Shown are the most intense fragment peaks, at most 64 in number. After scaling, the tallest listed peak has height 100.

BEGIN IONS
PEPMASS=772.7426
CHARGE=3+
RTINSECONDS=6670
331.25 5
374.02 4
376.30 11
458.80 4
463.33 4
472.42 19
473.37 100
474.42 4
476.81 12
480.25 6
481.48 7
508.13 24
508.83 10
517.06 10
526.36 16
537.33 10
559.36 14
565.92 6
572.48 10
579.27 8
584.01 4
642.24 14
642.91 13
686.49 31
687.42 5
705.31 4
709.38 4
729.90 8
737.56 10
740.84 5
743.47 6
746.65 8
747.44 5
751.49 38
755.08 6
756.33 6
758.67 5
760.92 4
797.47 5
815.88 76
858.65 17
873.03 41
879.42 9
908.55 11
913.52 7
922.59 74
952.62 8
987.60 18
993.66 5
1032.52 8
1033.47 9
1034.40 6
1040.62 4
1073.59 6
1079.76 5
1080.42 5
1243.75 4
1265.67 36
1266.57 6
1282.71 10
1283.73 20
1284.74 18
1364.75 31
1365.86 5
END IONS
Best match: [+229.1629]-LTDAIDEYDVHENVPK[+229.1629]
Confidence: 0.99
Alternatives: none found
Formula: C97[13C]8H164N22[15N]2O34 | Calculated monoisotopic mass: 2315.2051 Da | Precursor error: +0.4 ppm | Backbone bonds with an ion: 12 of 15 | From protein: Spatacsin (SPG11, Q96JI7) | Residues: 661-676 | Taxon: Homo sapiens | Order not fixed by the main ion series: L1-D3, A4-I5
Matched peaks:
ion	m/z
y1+	376.30
y2+	473.37
y2+ M+1	474.42
y6++	476.81
y7++	526.36
b3+	559.36
y3+	572.48
y8++	584.01
y4+	686.49
y4+ M+1	687.42
y10++	729.90
b5+	743.47
b11++	751.49
y5-H2O+	797.47
b12++	815.88
b6+	858.65
b13++	873.03
y13++	879.42
b14-H2O++	913.52
b14++	922.59
y6+	952.62
b7+	987.60
b9+	1265.67
b9+ M+1	1266.57
b10+	1364.75
b10+ M+1	1365.86

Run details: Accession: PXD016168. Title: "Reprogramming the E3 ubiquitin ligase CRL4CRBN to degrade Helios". The specimen is from Homo sapiens. The protease here was trypsin. Instrument used: Orbitrap Fusion Lumos. Fragmentation used: CID. Fragment tolerance: 0.5 m/z.